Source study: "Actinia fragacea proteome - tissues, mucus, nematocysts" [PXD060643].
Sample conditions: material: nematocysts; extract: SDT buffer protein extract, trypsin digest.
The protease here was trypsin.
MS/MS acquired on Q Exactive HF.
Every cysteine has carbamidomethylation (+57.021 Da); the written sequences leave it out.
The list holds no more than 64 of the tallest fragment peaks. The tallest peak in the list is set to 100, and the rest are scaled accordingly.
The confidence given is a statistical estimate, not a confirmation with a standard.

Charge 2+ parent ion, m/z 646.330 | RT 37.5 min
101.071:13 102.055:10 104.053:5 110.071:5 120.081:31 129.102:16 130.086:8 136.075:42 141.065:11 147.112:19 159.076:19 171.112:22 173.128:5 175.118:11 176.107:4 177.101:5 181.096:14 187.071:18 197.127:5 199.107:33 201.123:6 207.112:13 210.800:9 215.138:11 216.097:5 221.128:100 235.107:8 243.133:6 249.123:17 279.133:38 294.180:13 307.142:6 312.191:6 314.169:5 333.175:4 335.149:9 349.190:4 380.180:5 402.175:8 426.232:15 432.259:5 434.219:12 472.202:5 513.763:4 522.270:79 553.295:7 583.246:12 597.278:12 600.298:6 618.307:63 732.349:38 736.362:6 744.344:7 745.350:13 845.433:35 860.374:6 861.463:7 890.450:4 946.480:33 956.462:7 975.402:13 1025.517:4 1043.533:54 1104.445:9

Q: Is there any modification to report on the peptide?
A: None to report.

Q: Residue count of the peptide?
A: Residue count: 12.

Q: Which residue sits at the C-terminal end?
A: It is lysine (K).

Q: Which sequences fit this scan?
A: TFPTINPSTGEK
Chance of being right: 0.99

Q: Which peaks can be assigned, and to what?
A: a(2) 221.128, y(10)(2+) 522.270, y(6) 618.307, y(10) 1043.533, y(7) 732.349, y(8) 845.433, y(9) 946.480, int(PT) 199.107, imm. F 120.081, int(PT-CO) 171.112, y(1) 147.112, int(TG) 159.076, int(GE) 187.071, b(2) 249.123, y(1)-H2O 129.102, int(PTIN) 426.232, int(PT-H2O) 181.096, int(PTI-H2O) 294.180, y(4) 434.219, int(TG-H2O) 141.065, int(TI) 215.138, imm. E 102.055, y(1)-NH3 130.086, y(6)-H2O 600.298, int(PTI) 312.191, int(PSTGE) 472.202, int(TI-H2O) 197.127, y(10)-H2O 1025.517, y(3) 333.175

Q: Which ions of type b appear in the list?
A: b2.

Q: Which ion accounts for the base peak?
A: The identity of the m/z 221.128 peak is a(2): the first 2 residues (TF), charge 1+, minus CO.

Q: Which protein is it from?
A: Aldehyde dehydrogenase, mitochondrial-like (LOC116289167, A0A6P8H691, Actinia tenebrosa), residues 60 to 71.